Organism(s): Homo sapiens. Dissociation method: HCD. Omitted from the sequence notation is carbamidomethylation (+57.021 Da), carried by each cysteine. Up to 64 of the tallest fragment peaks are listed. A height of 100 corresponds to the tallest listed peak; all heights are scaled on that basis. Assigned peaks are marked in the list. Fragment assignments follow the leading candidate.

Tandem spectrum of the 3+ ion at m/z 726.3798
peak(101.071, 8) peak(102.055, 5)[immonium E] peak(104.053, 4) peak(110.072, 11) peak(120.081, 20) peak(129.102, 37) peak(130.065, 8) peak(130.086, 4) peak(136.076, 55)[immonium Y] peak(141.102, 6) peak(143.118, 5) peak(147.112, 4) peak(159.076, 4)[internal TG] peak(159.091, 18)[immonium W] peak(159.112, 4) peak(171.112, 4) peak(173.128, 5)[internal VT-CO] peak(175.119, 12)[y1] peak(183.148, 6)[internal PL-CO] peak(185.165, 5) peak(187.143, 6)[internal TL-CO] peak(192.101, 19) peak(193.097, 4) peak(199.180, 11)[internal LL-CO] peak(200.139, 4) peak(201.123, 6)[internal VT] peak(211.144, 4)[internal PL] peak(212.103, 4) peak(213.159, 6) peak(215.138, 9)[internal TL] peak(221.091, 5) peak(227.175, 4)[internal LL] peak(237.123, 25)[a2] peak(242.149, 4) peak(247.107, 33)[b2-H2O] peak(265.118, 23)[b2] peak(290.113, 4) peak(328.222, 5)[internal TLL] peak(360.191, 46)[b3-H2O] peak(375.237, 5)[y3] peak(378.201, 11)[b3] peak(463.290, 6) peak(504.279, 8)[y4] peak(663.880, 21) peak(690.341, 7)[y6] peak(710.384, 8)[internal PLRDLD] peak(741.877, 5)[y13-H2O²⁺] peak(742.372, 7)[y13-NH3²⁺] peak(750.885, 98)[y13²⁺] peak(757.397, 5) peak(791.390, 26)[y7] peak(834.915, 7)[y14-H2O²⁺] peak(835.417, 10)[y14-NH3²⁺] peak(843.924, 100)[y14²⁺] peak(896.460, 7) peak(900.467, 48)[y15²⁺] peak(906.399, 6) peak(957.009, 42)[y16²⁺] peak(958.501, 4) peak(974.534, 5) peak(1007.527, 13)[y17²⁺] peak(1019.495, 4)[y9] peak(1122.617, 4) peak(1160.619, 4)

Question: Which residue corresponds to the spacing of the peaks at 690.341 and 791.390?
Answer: The two peaks differ by 101.049; this matches threonine (T), residue mass 101.048.

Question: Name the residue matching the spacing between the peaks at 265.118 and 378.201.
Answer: Observed difference: 113.083. Matching residue: leucine or isoleucine (L/I). Residue mass: 113.084.

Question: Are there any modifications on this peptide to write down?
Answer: No reportable modification.

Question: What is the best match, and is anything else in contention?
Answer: YTLLWPLRDLDTGEEVTR
Match confidence: 99%

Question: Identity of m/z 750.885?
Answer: The signal at m/z 750.885 corresponds to y13²⁺, namely the last 13 residues (PLRDLDTGEEVTR), charge 2+.